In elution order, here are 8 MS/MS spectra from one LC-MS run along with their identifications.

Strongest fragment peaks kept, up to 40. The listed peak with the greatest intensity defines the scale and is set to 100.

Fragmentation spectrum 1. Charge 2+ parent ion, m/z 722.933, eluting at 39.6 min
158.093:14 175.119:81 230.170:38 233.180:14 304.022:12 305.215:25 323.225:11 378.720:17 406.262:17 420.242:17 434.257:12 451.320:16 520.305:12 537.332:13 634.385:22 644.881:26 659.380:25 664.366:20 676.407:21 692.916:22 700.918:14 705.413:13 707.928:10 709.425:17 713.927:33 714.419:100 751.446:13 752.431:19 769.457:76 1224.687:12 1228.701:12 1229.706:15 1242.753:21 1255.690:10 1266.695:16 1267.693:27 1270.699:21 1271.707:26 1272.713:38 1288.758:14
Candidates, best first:
#1 [TMTpro]-TNRPPLSLSR (0.90)
Monoisotopic mass: 1443.8483 Da | Order taken from the database: P4-S9
Marked peaks: y1 = 175.119, y7 = 769.457, b1 = 406.262, b2 = 520.305, b3 = 676.407, y1-NH3 = 158.093, y7-H2O = 751.446, y7-NH3 = 752.431, b3-NH3 = 659.380, prec-H2O++ = 713.927, prec-NH3++ = 714.419, tag ion = 305.215

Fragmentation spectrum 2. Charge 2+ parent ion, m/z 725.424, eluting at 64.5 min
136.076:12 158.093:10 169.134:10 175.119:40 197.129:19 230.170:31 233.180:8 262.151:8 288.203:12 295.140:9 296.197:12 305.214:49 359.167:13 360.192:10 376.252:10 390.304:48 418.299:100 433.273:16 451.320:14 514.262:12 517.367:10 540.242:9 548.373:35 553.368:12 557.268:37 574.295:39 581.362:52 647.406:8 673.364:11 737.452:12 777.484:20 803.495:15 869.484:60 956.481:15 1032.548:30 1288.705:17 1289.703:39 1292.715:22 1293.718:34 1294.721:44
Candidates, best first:
#1 [TMTpro]-LYPVVPTNSR (0.99)
Monoisotopic mass: 1448.8312 Da | Order taken from the database: P3-V4, P6-N8
Marked peaks: y1 = 175.119, y2 = 262.151, y5 = 574.295, y6 = 673.364, y8 = 869.484, y9 = 1032.548, b1 = 418.299, b2 = 581.362, b4 = 777.484, y1-NH3 = 158.093, y3-NH3 = 359.167, y5-NH3 = 557.268, a1 = 390.304, a2 = 553.368, int PV-CO = 169.134, int PV = 197.129, int PVV = 296.197, int YPV = 360.192, immonium Y = 136.076, tag ion = 305.214

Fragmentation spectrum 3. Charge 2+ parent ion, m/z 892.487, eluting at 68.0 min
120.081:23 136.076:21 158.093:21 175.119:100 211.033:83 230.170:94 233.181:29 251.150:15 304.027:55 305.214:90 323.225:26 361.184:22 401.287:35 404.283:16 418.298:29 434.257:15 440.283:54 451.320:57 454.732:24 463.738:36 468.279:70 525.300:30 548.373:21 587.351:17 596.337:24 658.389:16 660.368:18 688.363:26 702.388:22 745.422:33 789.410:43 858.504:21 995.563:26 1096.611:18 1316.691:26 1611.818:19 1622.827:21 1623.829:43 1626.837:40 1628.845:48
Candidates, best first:
#1 [TMTpro]-YGYTHLSAGELLR (0.99)
Monoisotopic mass: 1782.9589 Da | Order taken from the database: G9-E10
Marked peaks: y1 = 175.119, y3 = 401.287, y5 = 587.351, y6 = 658.389, y7 = 745.422, y8 = 858.504, y9 = 995.563, y10 = 1096.611, y12 = 1316.691, b1 = 468.279, b2 = 525.300, b3 = 688.363, b4 = 789.410, y1-NH3 = 158.093, a1 = 440.283, a3 = 660.368, int HL = 251.150, immonium Y = 136.076, tag ion = 305.214

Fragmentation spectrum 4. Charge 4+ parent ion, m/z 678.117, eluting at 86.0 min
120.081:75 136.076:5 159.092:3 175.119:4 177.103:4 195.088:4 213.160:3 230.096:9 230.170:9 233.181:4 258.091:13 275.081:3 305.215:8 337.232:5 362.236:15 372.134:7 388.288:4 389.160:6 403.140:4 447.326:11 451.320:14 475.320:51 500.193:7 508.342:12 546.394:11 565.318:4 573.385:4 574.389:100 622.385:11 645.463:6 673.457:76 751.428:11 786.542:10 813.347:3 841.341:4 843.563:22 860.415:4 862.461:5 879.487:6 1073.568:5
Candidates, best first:
#1 [TMTpro]-GLVVLGFPC[Carbamidomethyl]NQFGHQENGK[TMTpro] (0.99)
Monoisotopic mass: 2708.4354 Da | Order taken from the database: P8-F12, G13-H14
Marked peaks: y1 = 451.320, y2 = 508.342, y3 = 622.385, y4 = 751.428, y5 = 879.487, y7 = 1073.568, y12++ = 860.415, b1 = 362.236, b2 = 475.320, b3 = 574.389, b4 = 673.457, b5 = 786.542, b6 = 843.563, y5-NH3 = 862.461, a2 = 447.326, a3 = 546.394, a4 = 645.463, int GH = 195.088, int LV = 213.160, int PC[Carbamidomethyl]-CO = 230.096, int PC[Carbamidomethyl] = 258.091, int C[Carbamidomethyl]N = 275.081, int PC[Carbamidomethyl]N = 372.134, int C[Carbamidomethyl]NQ = 403.140, int PC[Carbamidomethyl]NQ = 500.193, immonium F = 120.081, tag ion = 305.215

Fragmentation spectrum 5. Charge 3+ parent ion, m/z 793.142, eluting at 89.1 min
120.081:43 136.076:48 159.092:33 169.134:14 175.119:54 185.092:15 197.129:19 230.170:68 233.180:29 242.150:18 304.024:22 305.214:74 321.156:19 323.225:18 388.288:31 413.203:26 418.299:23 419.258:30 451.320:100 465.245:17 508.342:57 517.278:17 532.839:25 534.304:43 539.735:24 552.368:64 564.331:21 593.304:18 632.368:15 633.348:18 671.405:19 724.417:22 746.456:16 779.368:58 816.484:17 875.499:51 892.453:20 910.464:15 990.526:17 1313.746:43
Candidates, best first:
#1 [TMTpro]-NVNK[TMTpro]PLLDEIVPVYR (0.99)
Monoisotopic mass: 2376.4026 Da | Order taken from the database: V2-N3, P5-L7, I10-V11, P12-Y14
Marked peaks: y1 = 175.119, y4 = 534.304, y6 = 746.456, y7 = 875.499, y8 = 990.526, y11 = 1313.746, b1 = 419.258, b3 = 632.368, b4++ = 532.839, b9++ = 816.484, y2-NH3 = 321.156, y4-NH3 = 517.278, immonium Y = 136.076, tag ion = 305.214

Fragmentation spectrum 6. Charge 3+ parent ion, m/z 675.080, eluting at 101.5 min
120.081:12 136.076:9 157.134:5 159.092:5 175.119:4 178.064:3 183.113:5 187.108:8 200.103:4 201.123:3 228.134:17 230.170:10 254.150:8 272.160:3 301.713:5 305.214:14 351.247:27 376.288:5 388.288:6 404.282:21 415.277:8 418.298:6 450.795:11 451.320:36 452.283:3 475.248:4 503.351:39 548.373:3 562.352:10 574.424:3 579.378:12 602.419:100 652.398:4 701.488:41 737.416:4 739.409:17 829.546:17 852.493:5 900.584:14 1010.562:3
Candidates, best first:
#1 [TMTpro]-VVVVQAISALC[Carbamidomethyl]QK[TMTpro] (0.99)
Monoisotopic mass: 2022.2157 Da | Order taken from the database: S8-A9
Marked peaks: y1 = 451.320, y2 = 579.378, y3 = 739.409, y4 = 852.493, y6 = 1010.562, b1 = 404.282, b2 = 503.351, b3 = 602.419, b4 = 701.488, b5 = 829.546, b6 = 900.584, y2-NH3 = 562.352, a1 = 376.288, a3 = 574.424, int IS-H2O = 183.113, int QA = 200.103, int IS = 201.123, int VQ = 228.134, int AIS-H2O = 254.150, int AIS = 272.160, tag ion = 305.214

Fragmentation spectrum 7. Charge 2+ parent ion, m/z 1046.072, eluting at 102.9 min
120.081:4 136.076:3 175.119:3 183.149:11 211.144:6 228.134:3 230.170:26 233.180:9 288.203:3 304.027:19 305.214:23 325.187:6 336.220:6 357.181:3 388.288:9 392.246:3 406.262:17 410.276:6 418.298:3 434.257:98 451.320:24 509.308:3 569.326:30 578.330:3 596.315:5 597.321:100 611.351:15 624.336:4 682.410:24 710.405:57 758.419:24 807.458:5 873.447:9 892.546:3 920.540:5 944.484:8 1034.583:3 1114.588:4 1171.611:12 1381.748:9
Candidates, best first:
#1 [TMTpro]-EYLPIGGLADFC[Carbamidomethyl]K[TMTpro] (0.99)
Monoisotopic mass: 2090.1367 Da | Order taken from the database: none
Marked peaks: y1 = 451.320, y2 = 611.351, y3 = 758.419, y4 = 873.447, y5 = 944.484, y7 = 1114.588, y8 = 1171.611, y10 = 1381.748, b1 = 434.257, b2 = 597.321, b3 = 710.405, b4 = 807.458, b5 = 920.540, b7 = 1034.583, a1 = 406.262, a2 = 569.326, a3 = 682.410, a5 = 892.546, int LP-CO = 183.149, int LP = 211.144, int IGG = 228.134, int PIGG = 325.187, int PIGGLA = 509.308, immonium F = 120.081, immonium Y = 136.076, tag ion = 305.214

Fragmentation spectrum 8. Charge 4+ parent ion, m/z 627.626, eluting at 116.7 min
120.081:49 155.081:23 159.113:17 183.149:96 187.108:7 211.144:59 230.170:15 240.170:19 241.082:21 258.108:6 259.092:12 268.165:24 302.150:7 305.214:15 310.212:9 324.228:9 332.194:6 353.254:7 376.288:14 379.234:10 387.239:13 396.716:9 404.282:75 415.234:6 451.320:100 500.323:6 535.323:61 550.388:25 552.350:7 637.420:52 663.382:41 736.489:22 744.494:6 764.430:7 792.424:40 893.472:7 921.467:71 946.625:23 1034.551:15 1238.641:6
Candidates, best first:
#1 [TMTpro]-VMQEEIFGPILPIVSVK[TMTpro] (0.99)
Monoisotopic mass: 2506.4730 Da | Order taken from the database: F7-G8, P9-L11, P12-I13
Marked peaks: y1 = 451.320, y2 = 550.388, y3 = 637.420, y4 = 736.489, y6 = 946.625, b1 = 404.282, b2 = 535.323, b3 = 663.382, b4 = 792.424, b5 = 921.467, b6 = 1034.551, b8 = 1238.641, y3-H2O++ = 310.212, a1 = 376.288, a4 = 764.430, a5 = 893.472, int GP = 155.081, int VS-CO = 159.113, int PI-CO = 183.149, int VS = 187.108, int PI = 211.144, int EE-H2O = 241.082, int QE = 258.108, int EE = 259.092, int GPI = 268.165, int FGP = 302.150, int PIL = 324.228, int IFGP = 415.234, immonium F = 120.081, tag ion = 305.214

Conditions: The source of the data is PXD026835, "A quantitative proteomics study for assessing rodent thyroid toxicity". Sampled organism(s): Rattus norvegicus. Male Wistar rats were fed the direct thyroid toxicant propylthiouracil or the indirect toxicant phenytoin at two doses for 2 or 4 weeks, or 4 weeks plus 2 weeks recovery, with vehicle-diet controls, to study thyroid toxicity by multi-omics. Liver and thyroid proteomes were measured in TMTpro 16-plex mixes, each combining treatment groups, controls and a pooled reference. The runs here are the two fractions of one liver TMT mix. Conditions of this sample: strain: Wistar (RjHan:WI), male; material: liver; fraction: 1. The proteins were cleaved with trypsin. Measured on Q Exactive HF (HCD).